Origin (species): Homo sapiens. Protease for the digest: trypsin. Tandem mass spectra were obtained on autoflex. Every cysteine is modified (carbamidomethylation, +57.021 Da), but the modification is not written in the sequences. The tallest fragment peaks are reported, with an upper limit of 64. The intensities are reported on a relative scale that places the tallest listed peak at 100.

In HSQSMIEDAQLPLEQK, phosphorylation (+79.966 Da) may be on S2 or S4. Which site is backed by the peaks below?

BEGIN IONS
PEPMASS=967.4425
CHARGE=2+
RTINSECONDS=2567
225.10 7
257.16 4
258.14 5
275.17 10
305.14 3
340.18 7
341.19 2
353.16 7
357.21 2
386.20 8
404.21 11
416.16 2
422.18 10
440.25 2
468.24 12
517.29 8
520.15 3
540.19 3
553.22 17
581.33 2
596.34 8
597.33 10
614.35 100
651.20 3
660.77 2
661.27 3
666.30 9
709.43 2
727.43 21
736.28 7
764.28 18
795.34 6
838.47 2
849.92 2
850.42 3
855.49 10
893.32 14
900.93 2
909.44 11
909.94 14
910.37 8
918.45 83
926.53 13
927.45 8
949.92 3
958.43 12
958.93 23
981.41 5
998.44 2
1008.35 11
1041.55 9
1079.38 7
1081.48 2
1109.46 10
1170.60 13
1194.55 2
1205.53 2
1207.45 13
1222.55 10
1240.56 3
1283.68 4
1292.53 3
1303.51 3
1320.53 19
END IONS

There is a fit between b2 at 225.10 and b3 at 353.16 and S4, and none between b2 at 225.10 and b3 at 353.16 and S2. Result: site S4, HSQS[+79.9663]MIEDAQLPLEQK.

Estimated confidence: 99%
Ions assigned: b2 225.10; y2-H2O 257.16; y2-NH3 258.14; y2 275.17; PLE internal 340.18; b3 353.16; y3-H2O 386.20; y3 404.21; b4-H3PO4 422.18; PLEQ internal 468.24; y4 517.29; b4 520.15; b9++ 540.19; b5-H3PO4 553.22; y5-H2O 596.34; y5-NH3 597.33; y5 614.35; b5 651.20; b11++ 660.77; b11++ M+1 661.27; b6-H3PO4 666.30; y6-H2O 709.43; y6 727.43; a6 736.28; b6 764.28; b7-H3PO4 795.34; y7-NH3 838.47; y15-H3PO4++ 849.92; y15-H3PO4++ M+1 850.42; y7 855.49; b7 893.32; b8-H3PO4 910.37; parent-H3PO4++ 918.45; y8 926.53; parent-H2O++ 958.43; parent-NH3++ 958.93; b9-H3PO4 981.41; b8 1008.35; y9 1041.55; b9 1079.38; b10-H3PO4 1109.46; y10 1170.60; b10 1207.45; b11-H3PO4 1222.55; y11 1283.68; a11 1292.53; b11-NH3 1303.51; b11 1320.53